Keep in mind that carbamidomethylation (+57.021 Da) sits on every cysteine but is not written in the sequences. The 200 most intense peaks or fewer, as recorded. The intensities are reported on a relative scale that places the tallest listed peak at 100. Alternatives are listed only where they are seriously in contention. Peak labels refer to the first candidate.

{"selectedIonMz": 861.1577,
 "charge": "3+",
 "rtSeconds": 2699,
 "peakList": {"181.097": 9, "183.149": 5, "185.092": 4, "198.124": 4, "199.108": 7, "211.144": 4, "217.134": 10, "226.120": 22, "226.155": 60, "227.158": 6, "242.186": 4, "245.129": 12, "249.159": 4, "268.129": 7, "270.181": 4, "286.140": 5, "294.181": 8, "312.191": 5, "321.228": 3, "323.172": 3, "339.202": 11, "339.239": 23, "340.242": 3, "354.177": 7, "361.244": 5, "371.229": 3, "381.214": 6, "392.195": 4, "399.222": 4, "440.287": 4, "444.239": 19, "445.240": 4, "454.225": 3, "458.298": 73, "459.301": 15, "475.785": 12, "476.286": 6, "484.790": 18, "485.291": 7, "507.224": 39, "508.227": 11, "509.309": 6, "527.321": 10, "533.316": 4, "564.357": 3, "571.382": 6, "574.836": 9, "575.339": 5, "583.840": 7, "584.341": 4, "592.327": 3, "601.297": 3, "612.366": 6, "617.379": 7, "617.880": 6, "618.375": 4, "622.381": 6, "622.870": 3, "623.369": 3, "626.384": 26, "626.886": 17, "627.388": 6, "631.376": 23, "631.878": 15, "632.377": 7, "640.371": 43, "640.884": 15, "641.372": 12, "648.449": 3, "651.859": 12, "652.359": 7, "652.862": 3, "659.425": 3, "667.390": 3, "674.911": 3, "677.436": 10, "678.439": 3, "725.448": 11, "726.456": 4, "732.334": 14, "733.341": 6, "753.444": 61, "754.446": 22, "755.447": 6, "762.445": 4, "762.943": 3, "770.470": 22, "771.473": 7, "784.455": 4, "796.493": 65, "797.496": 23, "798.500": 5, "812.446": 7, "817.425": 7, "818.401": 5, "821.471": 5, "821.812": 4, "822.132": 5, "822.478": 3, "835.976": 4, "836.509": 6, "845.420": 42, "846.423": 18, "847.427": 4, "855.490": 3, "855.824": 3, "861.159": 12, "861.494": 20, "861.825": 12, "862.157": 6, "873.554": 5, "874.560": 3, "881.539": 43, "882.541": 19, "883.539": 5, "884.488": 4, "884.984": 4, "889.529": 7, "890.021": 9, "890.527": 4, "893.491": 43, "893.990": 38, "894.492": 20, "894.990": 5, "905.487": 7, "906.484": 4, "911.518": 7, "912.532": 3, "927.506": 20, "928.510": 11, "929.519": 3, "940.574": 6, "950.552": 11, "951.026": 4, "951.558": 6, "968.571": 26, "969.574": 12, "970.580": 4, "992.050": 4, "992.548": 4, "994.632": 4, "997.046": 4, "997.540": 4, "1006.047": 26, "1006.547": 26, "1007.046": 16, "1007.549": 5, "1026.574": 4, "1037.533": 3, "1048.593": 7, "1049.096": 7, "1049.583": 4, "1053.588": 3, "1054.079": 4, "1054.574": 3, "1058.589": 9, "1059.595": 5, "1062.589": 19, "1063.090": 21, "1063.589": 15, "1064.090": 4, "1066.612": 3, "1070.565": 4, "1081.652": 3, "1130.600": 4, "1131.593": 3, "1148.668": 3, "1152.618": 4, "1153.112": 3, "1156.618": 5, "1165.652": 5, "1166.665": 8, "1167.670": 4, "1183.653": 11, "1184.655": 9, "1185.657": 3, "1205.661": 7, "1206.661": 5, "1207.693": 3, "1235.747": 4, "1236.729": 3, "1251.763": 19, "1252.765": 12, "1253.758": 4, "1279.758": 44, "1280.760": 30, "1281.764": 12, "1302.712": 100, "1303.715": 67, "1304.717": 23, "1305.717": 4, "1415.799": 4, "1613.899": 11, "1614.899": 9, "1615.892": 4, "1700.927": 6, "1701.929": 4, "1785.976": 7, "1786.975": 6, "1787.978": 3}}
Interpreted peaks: int PT-H2O 181.10, int IP-CO 183.15, int SP 185.09, int PQ-CO 198.12, int PT 199.11, int IP 211.14, int PF-CO 217.13, int PQ 226.12, int PK 226.16, int PK isotope 227.16, int LK 242.19, int PF 245.13, int SPT-H2O 268.13, int SPT 286.14, int PTI-H2O 294.18, int PTI 312.19, int PQI 339.20, int IPK 339.24, int IPK isotope 340.24, y(3) 361.24, int PFF 392.20, int SPTI 399.22, y(4)-H2O 440.29, b(4) 444.24, b(4) isotope 445.24, y(4) 458.30, y(4) isotope 459.30, b(9)-H2O 2+ 475.79, b(9)-H2O 2+ isotope 476.29, b(9) 2+ 484.79, b(9) 2+ isotope 485.29, int PFFD 507.22, int PFFD isotope 508.23, b(10) 2+ 533.32, y(5) 571.38, b(11)-H2O 2+ 574.84, b(11)-H2O 2+ isotope 575.34, b(11) 2+ 583.84, b(11) 2+ isotope 584.34, b(12)-H2O 2+ 631.38, b(12)-H2O 2+ isotope 631.88, b(12)-H2O 2+ 2nd isotope 632.38, y(11) 2+ 651.86, y(11) 2+ isotope 652.36, y(11) 2+ 2nd isotope 652.86, int PQIPKL 677.44, int PQIPKL isotope 678.44, a(7) 725.45, a(7) isotope 726.46, int PFFDPQ 732.33, int PFFDPQ isotope 733.34, b(7) 753.44, b(7) isotope 754.45, b(7) 2nd isotope 755.45, b(14) 2+ 762.45, b(14) 2+ isotope 762.94, y(7) 796.49, y(7) isotope 797.50, y(7) 2nd isotope 798.50, b(15) 2+ 835.98, precursor-NH3 3+ 855.49, precursor-NH3 3+ isotope 855.82, precursor 3+ 861.16, precursor 3+ isotope 861.49, precursor 3+ 2nd isotope 861.83, precursor 3+ 3rd isotope 862.16, b(8) 881.54, b(8) isotope 882.54, b(8) 2nd isotope 883.54, b(16)-H2O 2+ 884.49, b(16)-H2O 2+ isotope 884.98, b(16) 2+ 893.49, b(16) 2+ isotope 893.99, b(16) 2+ 2nd isotope 894.49, b(16) 2+ 3rd isotope 894.99, y(8) 911.52, a(9) 940.57, b(9) 968.57, b(9) isotope 969.57, b(9) 2nd isotope 970.58, b(18)-H2O 2+ 997.05, b(18)-H2O 2+ isotope 997.54, b(18) 2+ 1006.05, b(18) 2+ isotope 1006.55, b(18) 2+ 2nd isotope 1007.05, b(18) 2+ 3rd isotope 1007.55, b(10)-NH3 1048.59, b(19)-H2O 2+ 1053.59, y(9) 1058.59, y(9) isotope 1059.60, b(19) 2+ 1062.59, b(19) 2+ isotope 1063.09, b(19) 2+ 2nd isotope 1063.59, b(19) 2+ 3rd isotope 1064.09, b(11)-H2O 1148.67, b(11) 1166.67, b(11) isotope 1167.67, y(10) 1205.66, y(10) isotope 1206.66, a(12) 1251.76, a(12) isotope 1252.77, a(12) 2nd isotope 1253.76, b(12) 1279.76, b(12) isotope 1280.76, b(12) 2nd isotope 1281.76, y(11) 1302.71, y(11) isotope 1303.72, y(11) 2nd isotope 1304.72, y(11) 3rd isotope 1305.72, y(12) 1415.80, y(14) 1613.90, y(14) isotope 1614.90, y(14) 2nd isotope 1615.89, y(15) 1700.93, y(15) isotope 1701.93, b(16) 1785.98, b(16) isotope 1786.98, b(16) 2nd isotope 1787.98
Top hit: GRVMPVLKSPTIPFFDPQIPKLT
Certainty: 99%
Other contenders: n/a
Mods: none
Elemental formula: C122H197N29O30S
Calculated mass: 2580.4502 Da
Precursor error: +0.4 ppm
Explained intensity: 74%
Backbone bonds with an ion: 14 of 22
Source protein: Beta-casein (CSN2, P05814)
Position in protein: 112-134
Taxon: Homo sapiens
Neutral mass: 2580.451 Da
Residues whose order the peaks leave open: G1-M4, P5-L7, P17-Q18, K21-T23

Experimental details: The biological source of the sample is Homo sapiens. Conditions of this sample: material: breast milk. Dissociation method: HCD.